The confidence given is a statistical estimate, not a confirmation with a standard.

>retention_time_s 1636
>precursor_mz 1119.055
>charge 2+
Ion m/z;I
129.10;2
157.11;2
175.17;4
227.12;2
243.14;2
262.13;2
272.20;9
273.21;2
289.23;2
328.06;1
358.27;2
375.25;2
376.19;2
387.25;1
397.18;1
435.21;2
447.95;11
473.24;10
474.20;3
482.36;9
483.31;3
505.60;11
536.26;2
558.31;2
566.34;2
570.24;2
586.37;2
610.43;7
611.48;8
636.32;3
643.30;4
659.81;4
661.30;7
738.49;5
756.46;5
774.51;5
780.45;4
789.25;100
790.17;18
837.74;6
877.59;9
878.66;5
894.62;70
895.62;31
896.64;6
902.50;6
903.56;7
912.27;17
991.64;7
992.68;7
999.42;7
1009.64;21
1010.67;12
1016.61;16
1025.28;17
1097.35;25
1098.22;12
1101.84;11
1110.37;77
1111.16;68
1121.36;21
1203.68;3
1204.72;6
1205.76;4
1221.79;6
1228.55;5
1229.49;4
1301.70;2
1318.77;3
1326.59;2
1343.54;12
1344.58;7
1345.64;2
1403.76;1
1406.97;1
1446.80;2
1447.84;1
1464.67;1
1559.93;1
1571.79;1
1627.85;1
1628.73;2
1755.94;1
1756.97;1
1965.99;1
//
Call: TSPEMDIQNPDDGARKPIPR
How sure: 99%
Alternative assignments: none close
Elemental formula: C93H153N29O33S | Theoretical neutral mass: 2236.0906 Da | Matched intensity: 66% | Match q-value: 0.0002 | Protein: Proliferation marker protein Ki-67 (MKI67, P46013) | Protein positions: 3127-3146 | Observed mass: 2236.095 Da | Order not fixed by the main ion series: T1-S2, P3-E4, M5-D6, P10-D11, G13-R15, P17-I18
Assigned peaks: [(157.11, "y1-H2O+"), (175.17, "y1+"), (272.20, "y2+"), (397.18, "b4-H2O+"), (482.36, "y4+"), (483.31, "y4+ 13C"), (610.43, "y5+"), (611.48, "y11++"), (643.30, "b6-H2O+"), (661.30, "b6+"), (756.46, "b7-H2O+"), (774.51, "b7+"), (789.25, "y14++"), (877.59, "y8-NH3+"), (878.66, "y8-NH3+ 13C"), (894.62, "y8+"), (895.62, "y8+ 13C"), (902.50, "b8+"), (912.27, "y16++"), (991.64, "y9-H2O+"), (992.68, "y9-NH3+"), (999.42, "b9-NH3+"), (1009.64, "y9+"), (1010.67, "y9+ 13C"), (1016.61, "b9+"), (1025.28, "y18++"), (1110.37, "prec-H2O++"), (1203.68, "y11-H2O+"), (1204.72, "y11-NH3+"), (1205.76, "y11-NH3+ 13C"), (1221.79, "y11+"), (1228.55, "b11+"), (1229.49, "b11+ 13C"), (1318.77, "y12-NH3+"), (1326.59, "b12-NH3+"), (1343.54, "b12+"), (1344.58, "b12+ 13C"), (1446.80, "y13-NH3+"), (1447.84, "y13-NH3+ 13C"), (1965.99, "b18+")]

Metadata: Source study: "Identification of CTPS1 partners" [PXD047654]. The biological material was derived from Homo sapiens. Experimental condition: strain: HEK293T; material: cells; extract: GFP-Trap immunoprecipitate, on-bead tryptic digest. The digest was prepared with trypsin. The peptide ions were fragmented by HCD; the mass spectrometer was Orbitrap Fusion. Fragment masses are of low resolution, good to about 0.5 m/z.